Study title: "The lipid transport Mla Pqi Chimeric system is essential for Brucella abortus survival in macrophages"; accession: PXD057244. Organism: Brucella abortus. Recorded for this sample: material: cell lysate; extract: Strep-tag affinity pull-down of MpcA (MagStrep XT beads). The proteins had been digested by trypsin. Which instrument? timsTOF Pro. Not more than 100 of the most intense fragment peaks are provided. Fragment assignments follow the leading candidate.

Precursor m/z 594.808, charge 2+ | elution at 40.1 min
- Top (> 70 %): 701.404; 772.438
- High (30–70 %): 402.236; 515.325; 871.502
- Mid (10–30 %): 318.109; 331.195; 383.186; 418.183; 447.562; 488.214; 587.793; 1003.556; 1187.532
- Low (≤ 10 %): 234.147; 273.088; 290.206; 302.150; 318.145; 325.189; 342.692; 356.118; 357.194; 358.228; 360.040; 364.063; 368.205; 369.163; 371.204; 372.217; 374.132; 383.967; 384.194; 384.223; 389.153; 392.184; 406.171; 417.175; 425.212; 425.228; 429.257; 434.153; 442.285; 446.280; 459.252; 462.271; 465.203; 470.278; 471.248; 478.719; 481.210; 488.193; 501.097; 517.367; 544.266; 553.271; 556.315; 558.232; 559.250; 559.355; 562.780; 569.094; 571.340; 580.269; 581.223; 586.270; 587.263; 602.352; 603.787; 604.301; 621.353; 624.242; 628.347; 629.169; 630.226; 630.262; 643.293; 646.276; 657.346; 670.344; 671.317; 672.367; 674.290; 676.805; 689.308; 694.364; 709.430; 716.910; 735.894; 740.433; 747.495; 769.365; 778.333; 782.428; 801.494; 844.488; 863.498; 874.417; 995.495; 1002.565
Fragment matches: 234.147 (y2 +SK), 331.195 (y3 +P), 402.236 (y4 +A), 515.325 (y5 +L), 701.404 (y6 +W), 772.438 (y7 +A), 871.502 (y8 +V), 318.109 (b3 +DAM), 417.175 (b4 +V), 488.214 (b5 +A), 674.290 (b6 +W), 384.223 (y4-H2O), 342.692 (y6-NH3++), 769.365 (b7-H2O), 302.150 (int AMV), 357.194 (int VAW), 371.204 (int AWL), 470.278 (int VAWL)
Best hit: DAMVAWLAPSK (confidence 99%)
Explained intensity: 44%; Organism: Brucella abortus; Precursor neutral mass: 1187.601 Da; Order taken from the database: D1-M3, S10-K11